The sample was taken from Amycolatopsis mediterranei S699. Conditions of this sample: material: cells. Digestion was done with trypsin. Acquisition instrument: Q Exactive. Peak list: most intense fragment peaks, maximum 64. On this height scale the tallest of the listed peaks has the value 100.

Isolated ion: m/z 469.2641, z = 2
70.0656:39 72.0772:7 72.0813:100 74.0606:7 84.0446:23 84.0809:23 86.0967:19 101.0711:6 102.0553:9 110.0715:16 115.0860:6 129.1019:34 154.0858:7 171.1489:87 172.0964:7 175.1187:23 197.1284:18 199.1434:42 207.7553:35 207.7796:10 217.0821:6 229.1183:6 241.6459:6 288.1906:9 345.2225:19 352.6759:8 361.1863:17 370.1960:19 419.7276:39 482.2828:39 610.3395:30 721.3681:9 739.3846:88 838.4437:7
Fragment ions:
* 175.1187 = y1 +R
* 345.2225 = y3 +GL
* 482.2828 = y4 +H
* 241.6459 = y4 2+
* 610.3395 = y5 +Q
* 739.3846 = y6 +E
* 370.1960 = y6 2+
* 838.4437 = y7 +V
* 419.7276 = y7 2+
* 199.1434 = b2 +VV
* 721.3681 = y6-H2O
* 361.1863 = y6-H2O 2+
* 171.1489 = a2
* 229.1183 = internal-VE
* 72.0813 = immonium V
* 84.0446 = immonium E-H2O
* 86.0967 = immonium L/I
* 101.0711 = immonium Q
* 102.0553 = immonium E
* 110.0715 = immonium H
Peptide candidates: {"VVEQHGLR": "confident"}
Modified residues: none
Theoretical neutral mass: 936.5141 Da
Mass error: -0.5 ppm
Share of listed intensity explained: 74%
Backbone bonds with an ion: 6 of 7
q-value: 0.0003
Species: Amycolatopsis mediterranei
Precursor neutral mass: 936.514 Da
Order not fixed by the main ion series: G6-L7